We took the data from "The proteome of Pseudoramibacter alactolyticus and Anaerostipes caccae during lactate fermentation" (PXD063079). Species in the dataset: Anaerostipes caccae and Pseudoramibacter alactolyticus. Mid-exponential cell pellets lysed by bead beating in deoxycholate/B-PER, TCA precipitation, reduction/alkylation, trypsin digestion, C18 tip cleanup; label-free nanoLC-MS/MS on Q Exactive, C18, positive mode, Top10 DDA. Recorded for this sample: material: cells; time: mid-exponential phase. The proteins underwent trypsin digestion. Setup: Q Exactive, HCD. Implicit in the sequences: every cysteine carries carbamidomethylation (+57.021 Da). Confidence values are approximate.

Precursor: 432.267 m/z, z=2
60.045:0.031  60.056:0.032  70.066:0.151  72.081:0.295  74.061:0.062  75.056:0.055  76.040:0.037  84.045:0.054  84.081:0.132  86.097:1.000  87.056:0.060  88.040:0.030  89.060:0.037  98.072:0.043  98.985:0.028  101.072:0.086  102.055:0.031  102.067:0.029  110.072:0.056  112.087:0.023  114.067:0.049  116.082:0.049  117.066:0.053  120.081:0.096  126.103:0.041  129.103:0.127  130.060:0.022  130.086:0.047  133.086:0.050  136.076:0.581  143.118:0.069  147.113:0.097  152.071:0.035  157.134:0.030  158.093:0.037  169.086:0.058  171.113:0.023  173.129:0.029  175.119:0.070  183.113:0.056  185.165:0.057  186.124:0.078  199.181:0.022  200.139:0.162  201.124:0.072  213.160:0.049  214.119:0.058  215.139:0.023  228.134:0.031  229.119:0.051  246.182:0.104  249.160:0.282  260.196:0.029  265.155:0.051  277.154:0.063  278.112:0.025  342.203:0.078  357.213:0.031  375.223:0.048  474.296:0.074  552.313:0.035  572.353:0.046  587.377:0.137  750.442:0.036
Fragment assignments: 147.11 [y1], 246.18 [y2], 375.22 [y3], 474.30 [y4], 587.38 [y5], 750.44 [y6], 277.15 [b2], 129.10 [y1-H2O], 130.09 [y1-NH3], 357.21 [y3-H2O], 249.16 [a2], 185.17 [internal IV-CO], 201.12 [internal VE-CO], 213.16 [internal IV], 229.12 [internal VE], 342.20 [internal IVE], 72.08 [Imm-V], 84.05 [Imm-E-H2O], 84.08 [Imm-K-NH3], 86.10 [Imm-L/I], 102.06 [Imm-E], 136.08 [Imm-Y]
Interpretation: LYIVEVK, probability 0.99
Mods: none | Share of listed intensity explained: 62% | Backbone bonds with an ion: 6 of 6 | Taxon: Anaerostipes caccae | Residues whose order the peaks leave open: none